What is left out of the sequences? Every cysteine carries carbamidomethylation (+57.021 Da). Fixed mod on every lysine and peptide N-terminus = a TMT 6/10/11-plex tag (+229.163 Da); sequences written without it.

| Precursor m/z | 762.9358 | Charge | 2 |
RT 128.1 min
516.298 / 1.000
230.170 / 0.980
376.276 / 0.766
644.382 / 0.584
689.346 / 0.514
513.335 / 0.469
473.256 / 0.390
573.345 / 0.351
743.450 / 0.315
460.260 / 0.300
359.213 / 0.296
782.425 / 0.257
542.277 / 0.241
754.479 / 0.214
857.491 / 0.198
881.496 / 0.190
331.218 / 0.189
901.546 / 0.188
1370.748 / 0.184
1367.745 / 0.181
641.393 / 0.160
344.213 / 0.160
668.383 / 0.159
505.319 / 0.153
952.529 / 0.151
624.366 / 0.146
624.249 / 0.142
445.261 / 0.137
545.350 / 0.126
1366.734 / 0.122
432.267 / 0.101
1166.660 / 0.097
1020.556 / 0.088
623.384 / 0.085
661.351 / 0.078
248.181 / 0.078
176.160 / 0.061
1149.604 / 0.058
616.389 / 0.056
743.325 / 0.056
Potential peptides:
1. ETLAVNYEK [99%]
Molecular formula: C63[13C]8H115N13[15N]2O21
Calculated mass: 1523.8601 Da
Precursor mass error: -2.0 ppm
Share of listed intensity explained: 54%
Cleavages seen: 8 of 8
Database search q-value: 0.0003
Protein: Coiled-coil domain-containing protein 6 (CCDC6, Q16204)
Location: 128-136
Taxon: Homo sapiens
Precursor neutral mass: 1523.857 Da
Residues the ladder does not order: none
Matched peaks: 230.170: cleaved tag; 331.218: a(1); 359.213: b(1); 376.276: y(1); 432.267: a(2); 460.260: b(2); 505.319: y(2); 545.350: a(3); 573.345: b(3); 616.389: a(4); 644.382: b(4); 668.383: y(3); 743.450: b(5); 782.425: y(4); 857.491: b(6); 881.496: y(5); 952.529: y(6); 1020.556: b(7); 1149.604: b(8); 1166.660: y(8)

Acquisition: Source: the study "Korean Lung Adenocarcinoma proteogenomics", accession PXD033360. Origin (species): Homo sapiens. Sample conditions: material: lung tissue; clinical group: never-smoker lung adenocarcinoma without EGFR or ALK alteration; extract: tryptic peptides, high-pH reversed-phase fraction, global proteome; fraction: 12. The proteins underwent trypsin digestion. Instrument: Q Exactive (fragmentation by HCD).